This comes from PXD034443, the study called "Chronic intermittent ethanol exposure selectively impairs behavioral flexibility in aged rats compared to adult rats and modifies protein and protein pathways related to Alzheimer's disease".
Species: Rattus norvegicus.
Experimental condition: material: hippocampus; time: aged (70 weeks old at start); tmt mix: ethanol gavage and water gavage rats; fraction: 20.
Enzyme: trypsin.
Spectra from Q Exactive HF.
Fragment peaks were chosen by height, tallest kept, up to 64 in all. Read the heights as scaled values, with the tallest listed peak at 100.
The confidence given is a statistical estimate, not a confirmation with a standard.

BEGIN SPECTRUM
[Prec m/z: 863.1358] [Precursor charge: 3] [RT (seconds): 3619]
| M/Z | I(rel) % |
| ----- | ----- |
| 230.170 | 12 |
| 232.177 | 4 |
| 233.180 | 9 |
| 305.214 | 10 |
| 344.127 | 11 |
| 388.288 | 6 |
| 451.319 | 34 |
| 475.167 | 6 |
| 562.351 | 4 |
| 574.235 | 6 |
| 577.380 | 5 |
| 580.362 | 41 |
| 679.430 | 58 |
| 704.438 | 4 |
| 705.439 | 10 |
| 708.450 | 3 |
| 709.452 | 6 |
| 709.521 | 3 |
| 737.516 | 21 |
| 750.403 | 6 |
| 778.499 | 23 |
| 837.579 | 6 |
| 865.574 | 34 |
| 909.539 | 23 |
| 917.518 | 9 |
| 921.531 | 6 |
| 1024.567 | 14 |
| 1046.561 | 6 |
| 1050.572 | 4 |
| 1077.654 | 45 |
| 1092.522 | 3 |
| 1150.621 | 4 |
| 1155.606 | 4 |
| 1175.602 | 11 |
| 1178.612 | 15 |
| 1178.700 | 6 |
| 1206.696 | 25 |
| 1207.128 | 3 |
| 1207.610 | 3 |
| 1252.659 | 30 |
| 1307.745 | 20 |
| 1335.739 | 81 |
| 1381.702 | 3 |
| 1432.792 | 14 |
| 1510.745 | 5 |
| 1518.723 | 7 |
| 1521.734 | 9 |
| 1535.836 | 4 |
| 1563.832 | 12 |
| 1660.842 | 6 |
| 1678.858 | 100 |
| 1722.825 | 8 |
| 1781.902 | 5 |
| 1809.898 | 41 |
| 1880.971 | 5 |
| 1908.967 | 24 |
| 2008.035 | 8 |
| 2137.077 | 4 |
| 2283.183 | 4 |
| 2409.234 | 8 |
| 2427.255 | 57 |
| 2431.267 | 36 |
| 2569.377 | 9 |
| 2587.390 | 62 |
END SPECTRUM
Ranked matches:
#1 [TMTpro]-K[TMTpro]QPDEEPMDMVVEK[TMTpro] - almost certain
Mods: a TMTpro tag on the N-terminus, a TMTpro tag on K1 and a TMTpro tag on K14; Molecular formula: C94[13C]21H190N20[15N]6O35S2; Calculated mass: 2586.3855 Da; Mass error: +0.0 ppm; Bonds covered: 12 of 13; Measured neutral mass: 2586.386 Da; Order not shown by the fragments: P3-D4
Labelled peaks: tag ion 305.214; int PMD 344.127; y1 451.319; int PMDM 475.167; y2-H2O 562.351; int PMDMV 574.235; y2 580.362; y3 679.430; a1 709.521; b1 737.516; y4 778.499; a2 837.579; b2 865.574; y5 909.539; y6 1024.567; b4 1077.654; y7 1155.606; a5 1178.700; b5 1206.696; y8 1252.659; a6 1307.745; b6 1335.739; y9 1381.702; b7 1432.792; y10 1510.745; a8 1535.836; b8 1563.832; b9-H2O 1660.842; b9 1678.858; y12 1722.825; a10 1781.902; b10 1809.898; a11 1880.971; b11 1908.967; b12 2008.035; b13 2137.077; p 2587.390